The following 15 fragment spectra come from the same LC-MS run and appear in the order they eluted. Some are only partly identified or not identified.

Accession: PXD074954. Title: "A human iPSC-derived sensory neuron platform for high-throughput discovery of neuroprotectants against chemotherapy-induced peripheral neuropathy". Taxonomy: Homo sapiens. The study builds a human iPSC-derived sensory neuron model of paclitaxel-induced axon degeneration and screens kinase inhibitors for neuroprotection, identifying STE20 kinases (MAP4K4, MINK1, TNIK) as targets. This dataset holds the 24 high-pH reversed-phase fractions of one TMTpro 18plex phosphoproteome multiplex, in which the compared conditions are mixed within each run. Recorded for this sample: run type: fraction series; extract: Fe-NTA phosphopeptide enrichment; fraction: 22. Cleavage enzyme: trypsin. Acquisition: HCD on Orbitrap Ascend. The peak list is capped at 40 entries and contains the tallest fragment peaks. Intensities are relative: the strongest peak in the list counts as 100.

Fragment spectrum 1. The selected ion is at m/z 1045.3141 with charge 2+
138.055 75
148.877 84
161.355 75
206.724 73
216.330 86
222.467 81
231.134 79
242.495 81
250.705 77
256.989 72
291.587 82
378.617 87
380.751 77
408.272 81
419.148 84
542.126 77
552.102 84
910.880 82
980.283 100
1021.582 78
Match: no peptide assigned

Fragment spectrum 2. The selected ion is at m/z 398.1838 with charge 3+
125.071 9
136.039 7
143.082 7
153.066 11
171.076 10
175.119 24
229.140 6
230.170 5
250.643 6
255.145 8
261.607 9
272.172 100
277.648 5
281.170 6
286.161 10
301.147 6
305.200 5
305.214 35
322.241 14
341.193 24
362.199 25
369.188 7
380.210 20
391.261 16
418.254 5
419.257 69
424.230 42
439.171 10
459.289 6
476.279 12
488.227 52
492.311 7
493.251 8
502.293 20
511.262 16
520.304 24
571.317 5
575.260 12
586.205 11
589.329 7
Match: (+304.21)-NTSM(+15.99)S(+79.97)PR (prob. 0.99)
Peak identities:
y1: 175.119
y2: 272.172
y3: 439.171
y4: 586.205
b1: 419.257
b2: 520.304
y2-NH3: 255.145
y3-H3PO4: 341.193
y4-H3PO4: 488.227
y5-H3PO4: 575.260
b2-H2O: 502.293
b3-H2O: 589.329
a1: 391.261
a2: 492.311
whole tag: 305.214

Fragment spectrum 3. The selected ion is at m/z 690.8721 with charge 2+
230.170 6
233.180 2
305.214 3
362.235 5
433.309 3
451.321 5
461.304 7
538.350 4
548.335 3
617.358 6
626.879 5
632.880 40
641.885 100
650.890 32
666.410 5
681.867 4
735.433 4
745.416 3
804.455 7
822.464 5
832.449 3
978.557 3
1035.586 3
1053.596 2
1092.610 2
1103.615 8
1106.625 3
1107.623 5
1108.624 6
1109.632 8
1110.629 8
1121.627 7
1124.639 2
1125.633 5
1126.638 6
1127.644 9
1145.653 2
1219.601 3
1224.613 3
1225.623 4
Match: (+304.21)-GVSS(+79.97)QSK(+304.21) (prob. 0.90)
Peak identities:
y1: 451.321
y2: 538.350
y3: 666.410
b1: 362.235
b2: 461.304
b3: 548.335
y4-H3PO4: 735.433
y5-H3PO4: 822.464
b4-H3PO4: 617.358
b5-H3PO4: 745.416
b6-H3PO4: 832.449
a2: 433.309
precursor-H3PO4^2: 641.885
precursor-H2O^2: 681.867
whole tag: 305.214

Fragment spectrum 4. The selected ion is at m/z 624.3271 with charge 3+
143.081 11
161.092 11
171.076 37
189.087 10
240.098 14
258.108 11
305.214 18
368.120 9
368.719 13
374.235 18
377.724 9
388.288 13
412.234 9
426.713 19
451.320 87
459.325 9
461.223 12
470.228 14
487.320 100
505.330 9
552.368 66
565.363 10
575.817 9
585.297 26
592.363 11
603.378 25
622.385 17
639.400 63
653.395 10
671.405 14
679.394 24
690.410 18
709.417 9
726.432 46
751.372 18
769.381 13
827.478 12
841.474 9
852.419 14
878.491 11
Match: (+304.21)-S(+79.97)LPSTSSTSSTK(+304.21) (prob. 0.99)
Peak identities:
y1: 451.320
y2: 552.368
y3: 639.400
y4: 726.432
y5: 827.478
b2: 585.297
b4: 769.381
b2-H3PO4: 487.320
b4-H3PO4: 671.405
b4-H2O: 751.372
b5-H2O: 852.419
int(ST-CO): 161.092
int(ST-H2O): 171.076
int(ST): 189.087
whole tag: 305.214

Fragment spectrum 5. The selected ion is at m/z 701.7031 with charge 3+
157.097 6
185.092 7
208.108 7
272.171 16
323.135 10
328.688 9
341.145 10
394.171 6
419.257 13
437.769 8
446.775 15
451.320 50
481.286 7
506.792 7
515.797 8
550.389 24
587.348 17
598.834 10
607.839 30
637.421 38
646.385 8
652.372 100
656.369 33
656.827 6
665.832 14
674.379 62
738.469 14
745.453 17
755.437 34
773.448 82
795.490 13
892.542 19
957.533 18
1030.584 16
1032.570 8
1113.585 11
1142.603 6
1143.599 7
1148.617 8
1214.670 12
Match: (+304.21)-GGPASVPSSS(+79.97)PGTSVK(+304.21) (prob. 0.90); (+304.21)-GGPASVPSS(+79.97)SPGTSVK(+304.21) (prob. 0.05)
Localization is not certain.
Peak identities (best match):
y1: 451.320
y2: 550.389
y3: 637.421
y4: 738.469
y5: 795.490
y6: 892.542
y6^2: 446.775
y10^2: 665.832
b2: 419.257
b4: 587.348
b5: 674.379
b6: 773.448
b8: 957.533
y6-H2O^2: 437.769
y7-H3PO4^2: 481.286
y10-H2O^2: 656.827
b5-H2O: 656.369
b6-H2O: 755.437
b10-H3PO4: 1113.585
a5: 646.385
a6: 745.453
int(PS-CO): 157.097
int(PS): 185.092

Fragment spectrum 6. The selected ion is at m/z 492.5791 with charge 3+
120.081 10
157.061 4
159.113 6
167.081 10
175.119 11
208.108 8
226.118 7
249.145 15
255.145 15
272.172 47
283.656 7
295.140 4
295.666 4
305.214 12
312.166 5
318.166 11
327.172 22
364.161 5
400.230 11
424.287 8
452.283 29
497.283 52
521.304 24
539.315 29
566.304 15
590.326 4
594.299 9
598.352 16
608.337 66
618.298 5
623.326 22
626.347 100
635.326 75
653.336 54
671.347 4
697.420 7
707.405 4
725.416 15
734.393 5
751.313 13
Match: (+304.21)-FSSVSS(+79.97)PQPR (prob. 0.99)
Peak identities:
y1: 175.119
y2: 272.172
y3: 400.230
y4: 497.283
y4^2: 249.145
y6: 751.313
b1: 452.283
b2: 539.315
b3: 626.347
b4: 725.416
y2-NH3: 255.145
y5-H3PO4: 566.304
y5-H3PO4^2: 283.656
y6-H3PO4: 653.336
y6-H3PO4^2: 327.172
b2-H2O: 521.304
b3-H2O: 608.337
b4-H2O: 707.405
a1: 424.287
a3: 598.352
a4: 697.420
int(PQ): 226.118
F immonium: 120.081
whole tag: 305.214

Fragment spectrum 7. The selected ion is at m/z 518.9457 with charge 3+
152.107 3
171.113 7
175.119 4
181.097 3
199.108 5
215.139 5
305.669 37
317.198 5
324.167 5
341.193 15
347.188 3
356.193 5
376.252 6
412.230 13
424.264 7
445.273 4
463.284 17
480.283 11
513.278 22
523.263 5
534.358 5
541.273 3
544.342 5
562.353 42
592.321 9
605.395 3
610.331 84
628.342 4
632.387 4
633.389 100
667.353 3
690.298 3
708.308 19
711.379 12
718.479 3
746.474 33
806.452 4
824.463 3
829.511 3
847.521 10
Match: (+304.21)-ASVALTPTAPS(+79.97)R (prob. 0.99)
Peak identities:
y1: 175.119
y6: 708.308
b1: 376.252
b2: 463.284
b3: 562.353
b4: 633.389
b5: 746.474
b6: 847.521
y3-H3PO4: 341.193
y4-H3PO4: 412.230
y6-H3PO4: 610.331
y6-H2O: 690.298
y6-H3PO4^2: 305.669
y7-H3PO4: 711.379
y7-H3PO4^2: 356.193
y8-H3PO4: 824.463
b2-H2O: 445.273
b3-H2O: 544.342
b6-H2O: 829.511
a3: 534.358
a4: 605.395
a5: 718.479
int(VA): 171.113
int(TP-H2O): 181.097
int(TP): 199.108
int(LT): 215.139

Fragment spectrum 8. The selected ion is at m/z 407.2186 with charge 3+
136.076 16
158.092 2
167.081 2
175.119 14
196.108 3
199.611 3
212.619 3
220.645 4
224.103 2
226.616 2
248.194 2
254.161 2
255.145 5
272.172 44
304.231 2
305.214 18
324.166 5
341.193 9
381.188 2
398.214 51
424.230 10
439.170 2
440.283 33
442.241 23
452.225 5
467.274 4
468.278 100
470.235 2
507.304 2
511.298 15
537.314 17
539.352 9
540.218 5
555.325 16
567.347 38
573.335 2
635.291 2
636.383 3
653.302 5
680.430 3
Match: (+304.21)-YVLTS(+79.97)PR (prob. 0.99)
Peak identities:
y1: 175.119
y2: 272.172
y3: 439.170
y4: 540.218
y5: 653.302
b1: 468.278
b2: 567.347
b3: 680.430
y1-NH3: 158.092
y2-H2O: 254.161
y2-NH3: 255.145
y3-H3PO4: 341.193
y4-H3PO4: 442.241
y5-H3PO4: 555.325
y5-H2O: 635.291
a1: 440.283
a2: 539.352
Y immonium: 136.076
whole tag: 305.214

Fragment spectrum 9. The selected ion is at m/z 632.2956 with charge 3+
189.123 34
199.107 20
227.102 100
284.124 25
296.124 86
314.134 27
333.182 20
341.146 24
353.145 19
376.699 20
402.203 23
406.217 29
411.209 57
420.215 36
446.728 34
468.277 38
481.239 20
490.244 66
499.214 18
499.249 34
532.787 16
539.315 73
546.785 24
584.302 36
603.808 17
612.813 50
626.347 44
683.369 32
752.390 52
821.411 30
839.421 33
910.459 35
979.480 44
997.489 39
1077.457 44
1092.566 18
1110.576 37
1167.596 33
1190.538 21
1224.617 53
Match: (+304.21)-YASGS(+79.97)SASLGGPESAVA (prob. 0.90); (+304.21)-YASGSS(+79.97)ASLGGPESAVA (prob. 0.05)
Localization is not certain.
Peak identities (best match):
y2: 189.123
b1: 468.277
b2: 539.315
b3: 626.347
b4: 683.369
b5-H3PO4: 752.390
b6-H3PO4: 839.421
b7-H3PO4: 910.459
b8-H3PO4: 997.489
b8-H2O: 1077.457
b9-H3PO4: 1110.576
b9-H2O: 1190.538
b10-H3PO4: 1167.596
b11-H3PO4: 1224.617
int(GPE): 284.124
int(PES-H2O): 296.124
int(PES): 314.134
int(GGPE): 341.146

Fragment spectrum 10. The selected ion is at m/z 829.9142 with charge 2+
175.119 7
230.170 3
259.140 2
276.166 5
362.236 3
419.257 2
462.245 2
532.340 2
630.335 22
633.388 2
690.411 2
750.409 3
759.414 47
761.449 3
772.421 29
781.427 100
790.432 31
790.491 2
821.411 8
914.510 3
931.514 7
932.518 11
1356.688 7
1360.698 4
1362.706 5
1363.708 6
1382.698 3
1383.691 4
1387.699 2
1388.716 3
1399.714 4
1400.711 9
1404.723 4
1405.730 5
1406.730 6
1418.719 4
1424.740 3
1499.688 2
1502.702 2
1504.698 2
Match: (+304.21)-GGLTGATS(+79.97)PAWTR (prob. 0.90); (+304.21)-GGLTGAT(+79.97)SPAWTR (prob. 0.05)
Localization is not certain.
Peak identities (best match):
y1: 175.119
y2: 276.166
y3: 462.245
y5: 630.335
b1: 362.236
b2: 419.257
b3: 532.340
b4: 633.388
b5: 690.411
b6: 761.449
y2-NH3: 259.140
b8-H3PO4: 931.514

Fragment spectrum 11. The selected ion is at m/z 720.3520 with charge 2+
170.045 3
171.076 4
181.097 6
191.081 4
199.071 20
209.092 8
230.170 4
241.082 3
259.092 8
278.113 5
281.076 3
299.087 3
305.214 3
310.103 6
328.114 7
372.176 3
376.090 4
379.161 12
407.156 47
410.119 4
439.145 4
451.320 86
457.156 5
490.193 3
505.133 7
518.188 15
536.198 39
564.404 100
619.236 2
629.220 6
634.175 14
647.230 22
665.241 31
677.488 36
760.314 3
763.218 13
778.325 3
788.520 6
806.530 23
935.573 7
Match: (+42.01)-MQT(+79.97)S(+79.97)ILIK(+304.21) (prob. 0.25); something else (prob. 0.75)
Peak identities:
y1: 451.320
y2: 564.404
y3: 677.488
b5: 763.218
b5-H3PO4: 665.241
b6-H3PO4: 778.325
whole tag: 305.214

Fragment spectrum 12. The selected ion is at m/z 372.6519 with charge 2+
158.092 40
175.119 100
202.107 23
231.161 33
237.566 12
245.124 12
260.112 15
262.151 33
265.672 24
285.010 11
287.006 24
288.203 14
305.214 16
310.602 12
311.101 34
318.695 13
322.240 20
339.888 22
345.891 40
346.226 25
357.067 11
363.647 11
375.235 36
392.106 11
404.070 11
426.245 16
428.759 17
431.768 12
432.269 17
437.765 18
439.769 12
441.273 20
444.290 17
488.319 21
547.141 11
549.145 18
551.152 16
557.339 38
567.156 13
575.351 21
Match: none found

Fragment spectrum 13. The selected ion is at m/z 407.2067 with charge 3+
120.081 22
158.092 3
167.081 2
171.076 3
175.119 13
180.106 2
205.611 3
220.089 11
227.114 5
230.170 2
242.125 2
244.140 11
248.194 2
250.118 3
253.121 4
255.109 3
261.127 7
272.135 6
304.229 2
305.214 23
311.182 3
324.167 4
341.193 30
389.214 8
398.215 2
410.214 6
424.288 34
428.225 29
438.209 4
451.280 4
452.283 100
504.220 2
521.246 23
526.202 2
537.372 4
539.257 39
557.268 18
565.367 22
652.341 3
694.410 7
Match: (+304.21)-FLESPS(+79.97)R (prob. 0.95)
Peak identities:
y1: 175.119
y3^2: 220.089
y4: 526.202
b1: 452.283
b2: 565.367
b3: 694.410
y1-NH3: 158.092
y2-H3PO4: 244.140
y3-H3PO4: 341.193
y4-H3PO4: 428.225
y5-H3PO4: 557.268
a1: 424.288
a2: 537.372
F immonium: 120.081
whole tag: 305.214

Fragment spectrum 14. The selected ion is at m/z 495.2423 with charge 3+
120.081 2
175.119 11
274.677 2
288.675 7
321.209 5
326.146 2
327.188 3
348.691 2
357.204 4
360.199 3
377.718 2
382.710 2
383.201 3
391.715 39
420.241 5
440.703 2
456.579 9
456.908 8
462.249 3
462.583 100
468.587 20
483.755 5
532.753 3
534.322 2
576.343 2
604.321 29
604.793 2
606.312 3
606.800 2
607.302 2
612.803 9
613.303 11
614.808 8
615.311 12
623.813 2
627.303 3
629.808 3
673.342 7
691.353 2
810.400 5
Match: (+304.21)-DRHS(+79.97)PFGQR (prob. 0.98)
Peak identities:
y1: 175.119
y3: 360.199
y5: 604.321
b1: 420.241
b2: 576.343
b2^2: 288.675
b3^2: 357.204
b4^2: 440.703
y6-H3PO4: 673.342
y7-H3PO4: 810.400
y8-H3PO4^2: 483.755
b3-NH3^2: 348.691
b4-H3PO4^2: 391.715
b8-H3PO4^2: 606.312
precursor-H3PO4^3: 462.583
F immonium: 120.081

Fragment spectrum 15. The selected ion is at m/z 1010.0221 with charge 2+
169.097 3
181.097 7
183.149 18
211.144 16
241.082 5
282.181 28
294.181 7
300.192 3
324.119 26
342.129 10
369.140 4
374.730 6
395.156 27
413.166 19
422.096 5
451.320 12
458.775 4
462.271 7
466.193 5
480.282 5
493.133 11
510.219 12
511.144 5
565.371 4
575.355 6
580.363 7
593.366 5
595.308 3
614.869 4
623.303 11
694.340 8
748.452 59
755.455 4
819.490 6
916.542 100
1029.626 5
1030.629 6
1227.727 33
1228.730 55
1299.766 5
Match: (+42.01)-S(+79.97)ETAPLAPTIPAPAEK(+304.21) (prob. 0.95)
Peak identities:
y1: 451.320
y2: 580.363
y4: 748.452
y5: 819.490
y6: 916.542
y7: 1029.626
y9: 1227.727
b4: 511.144
b2-H3PO4: 241.082
b3-H3PO4: 342.129
b3-H2O: 422.096
b4-H3PO4: 413.166
b4-H2O: 493.133
b5-H3PO4: 510.219
b6-H3PO4: 623.303
b7-H3PO4: 694.340
int(AP): 169.097
int(PL-CO): 183.149
int(PL): 211.144
int(APL): 282.181
int(PLAPT): 480.282
int(PLAPTI): 593.366
y7+i: 1030.629